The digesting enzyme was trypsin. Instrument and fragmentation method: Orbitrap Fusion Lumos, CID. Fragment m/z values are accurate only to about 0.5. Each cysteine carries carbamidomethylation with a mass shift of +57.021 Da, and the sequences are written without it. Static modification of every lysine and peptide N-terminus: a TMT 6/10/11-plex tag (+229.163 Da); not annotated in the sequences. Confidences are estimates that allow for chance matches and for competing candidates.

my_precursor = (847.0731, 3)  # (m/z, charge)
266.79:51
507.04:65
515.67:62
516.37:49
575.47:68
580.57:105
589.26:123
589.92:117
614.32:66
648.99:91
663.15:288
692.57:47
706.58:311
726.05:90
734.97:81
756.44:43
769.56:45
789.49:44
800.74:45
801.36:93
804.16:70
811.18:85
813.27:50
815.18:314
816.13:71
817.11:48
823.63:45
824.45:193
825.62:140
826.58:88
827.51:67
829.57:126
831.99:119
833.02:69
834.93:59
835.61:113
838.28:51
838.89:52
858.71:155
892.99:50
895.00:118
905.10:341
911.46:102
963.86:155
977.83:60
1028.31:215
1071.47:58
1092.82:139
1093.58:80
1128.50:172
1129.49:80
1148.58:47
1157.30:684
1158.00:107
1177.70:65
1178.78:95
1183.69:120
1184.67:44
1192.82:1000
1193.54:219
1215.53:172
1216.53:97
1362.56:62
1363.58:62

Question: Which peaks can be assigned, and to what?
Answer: y(5) at 614.32 | y(7) at 824.45 | y(8) at 911.46 | y(9) at 1071.47 | y(10) at 1128.50 | y(11) at 1215.53 | y(12) at 1362.56 | b(9) at 1177.70 | b(9)++ at 589.26 | b(10)++ at 663.15 | b(11)++ at 706.58 | b(12)++ at 734.97 | b(13)++ at 815.18 | b(14)++ at 858.71 | b(16)++ at 963.86 | b(17)++ at 1028.31 | b(18)++ at 1092.82 | b(19)++ at 1157.30 | b(20)++ at 1192.82 | b(12)-H2O++ at 726.05 | b(20)-H2O++ at 1183.69 | y(10) 13C at 1129.49 | y(11) 13C at 1216.53 | y(12) 13C at 1363.58

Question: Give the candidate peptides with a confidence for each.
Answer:
1. RALASNTSFFSGCSPIEEEAH (confident, 99%)

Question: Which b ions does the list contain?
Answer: b9, b10, b11, b12, b13, b14, b16, b17, b18, b19 and b20.

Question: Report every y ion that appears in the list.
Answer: y5, y7, y8, y9, y10, y11 and y12.

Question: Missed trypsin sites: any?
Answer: Missed cleavage count: 1; located after R1.

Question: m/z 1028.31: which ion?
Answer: The peak at m/z 1028.31 is assigned to b(17)++, which represents the first 17 residues (RALASNTSFFSGCSPIE), charge 2+.